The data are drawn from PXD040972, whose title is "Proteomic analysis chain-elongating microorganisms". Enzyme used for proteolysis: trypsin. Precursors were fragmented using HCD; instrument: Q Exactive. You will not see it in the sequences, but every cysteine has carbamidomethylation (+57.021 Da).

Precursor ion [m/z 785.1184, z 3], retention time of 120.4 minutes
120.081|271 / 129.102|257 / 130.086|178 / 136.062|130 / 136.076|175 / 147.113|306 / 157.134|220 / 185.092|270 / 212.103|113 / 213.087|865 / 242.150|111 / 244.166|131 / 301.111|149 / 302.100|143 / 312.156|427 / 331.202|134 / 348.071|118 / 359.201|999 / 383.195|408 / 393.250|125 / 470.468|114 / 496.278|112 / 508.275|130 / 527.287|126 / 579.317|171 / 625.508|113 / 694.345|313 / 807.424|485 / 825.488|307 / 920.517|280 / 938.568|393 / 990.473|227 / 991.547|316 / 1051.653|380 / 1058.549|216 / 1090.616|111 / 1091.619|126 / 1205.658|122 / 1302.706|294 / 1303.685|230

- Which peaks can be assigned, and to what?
  147.113 = y1 +K | 393.250 = y3 +FV | 508.275 = y4 +D | 579.317 = y5 +A | 694.345 = y6 +D | 807.424 = y7 +L | 920.517 = y8 +I | 991.547 = y9 +A | 496.278 = y9++ | 1090.616 = y10 +V | 1205.658 = y11 +D | 1302.706 = y12 +P | 825.488 = b8 | 938.568 = b9 +L | 1051.653 = b10 +I | 129.102 = y1-H2O | 130.086 = y1-NH3 | 185.092 = int PD-CO | 213.087 = int PD | 302.100 = int DAD | 312.156 = int PDV | 383.195 = int PDVA | 120.081 = imm(F) | 1091.619 = y10 13C

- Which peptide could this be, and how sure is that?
  KVALIDQGLIPDVAILDADFVK, 99%

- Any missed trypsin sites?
  The count is 1, after K1.

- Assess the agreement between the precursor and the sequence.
  Calculated m/z: 785.1174; error: +1.2 ppm.

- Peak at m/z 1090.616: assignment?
  The peak at m/z 1090.616 is y10: the last 10 residues (VAILDADFVK), charge 1+.